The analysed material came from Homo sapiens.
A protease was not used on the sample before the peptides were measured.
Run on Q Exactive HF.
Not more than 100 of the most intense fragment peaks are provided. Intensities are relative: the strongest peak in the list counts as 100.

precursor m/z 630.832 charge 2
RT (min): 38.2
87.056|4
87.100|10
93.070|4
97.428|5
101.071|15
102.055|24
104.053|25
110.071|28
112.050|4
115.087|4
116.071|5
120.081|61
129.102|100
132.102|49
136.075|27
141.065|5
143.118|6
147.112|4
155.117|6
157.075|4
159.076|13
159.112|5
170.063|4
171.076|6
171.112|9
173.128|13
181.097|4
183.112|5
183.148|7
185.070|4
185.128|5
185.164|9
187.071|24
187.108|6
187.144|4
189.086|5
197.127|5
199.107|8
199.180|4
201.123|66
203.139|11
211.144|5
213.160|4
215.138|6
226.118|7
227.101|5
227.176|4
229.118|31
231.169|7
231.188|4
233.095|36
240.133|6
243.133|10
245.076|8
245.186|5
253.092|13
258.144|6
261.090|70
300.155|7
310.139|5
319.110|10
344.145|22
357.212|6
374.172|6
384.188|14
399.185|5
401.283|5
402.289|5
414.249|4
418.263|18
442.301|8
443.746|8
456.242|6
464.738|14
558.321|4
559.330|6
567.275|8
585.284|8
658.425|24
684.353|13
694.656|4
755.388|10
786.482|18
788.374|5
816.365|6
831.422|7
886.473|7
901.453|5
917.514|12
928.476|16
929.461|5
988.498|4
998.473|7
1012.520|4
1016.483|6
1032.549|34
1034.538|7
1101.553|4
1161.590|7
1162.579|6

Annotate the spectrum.
132.102 is y1 +L | 245.186 is y2 +I | 658.425 is y6 | 786.482 is y7 +Q | 917.514 is y8 +M | 1032.549 is y9 +D | 1161.590 is y10 +E | 229.118 is b2 +VE | 344.145 is b3 +D | 816.365 is b7 | 1016.483 is b9 +IS | 227.176 is y2-18 | 998.473 is b9-18 | 201.123 is a2 | 788.374 is a7 | 101.071 is imm Q | 102.055 is imm E | 104.053 is imm M

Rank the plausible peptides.
VEDMQGRISIL [99%]